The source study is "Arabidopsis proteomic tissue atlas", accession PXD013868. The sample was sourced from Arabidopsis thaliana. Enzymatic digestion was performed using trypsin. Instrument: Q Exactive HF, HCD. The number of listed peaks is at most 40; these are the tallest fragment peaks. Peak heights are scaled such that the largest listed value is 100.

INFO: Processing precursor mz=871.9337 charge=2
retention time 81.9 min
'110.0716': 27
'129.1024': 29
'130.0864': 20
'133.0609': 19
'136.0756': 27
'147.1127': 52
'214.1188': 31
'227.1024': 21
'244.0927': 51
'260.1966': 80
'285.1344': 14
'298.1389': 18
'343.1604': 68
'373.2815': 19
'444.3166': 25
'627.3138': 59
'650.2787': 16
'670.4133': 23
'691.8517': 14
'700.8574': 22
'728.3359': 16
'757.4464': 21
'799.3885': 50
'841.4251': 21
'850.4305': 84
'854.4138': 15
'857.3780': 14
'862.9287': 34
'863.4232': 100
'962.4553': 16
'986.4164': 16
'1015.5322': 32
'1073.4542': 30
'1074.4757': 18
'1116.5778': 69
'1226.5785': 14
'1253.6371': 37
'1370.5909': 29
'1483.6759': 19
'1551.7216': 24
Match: (carb)-GIEFHTEESPEAIIK [75%]
Measured neutral mass: 1741.853 Da
Interpreted peaks:
863.4232  p-17^2
260.1966  y2
1116.5778  y10
343.1604  b3
147.1127  y1
1253.6371  y11
862.9287  p-18^2
1015.5322  y9
214.1188  b2
1073.4542  b9
1370.5909  b12
129.1024  y1-18
110.0716  imm. H
444.3166  y4
670.4133  y6
700.8574  y12^2
227.1024  PE internal
757.4464  y7
130.0864  y1-17
373.2815  y3
1483.6759  b13
298.1389  PEA internal
728.3359  b6
986.4164  b8
650.2787  b11^2
857.3780  b7
285.1344  FH internal
691.8517  y12-18^2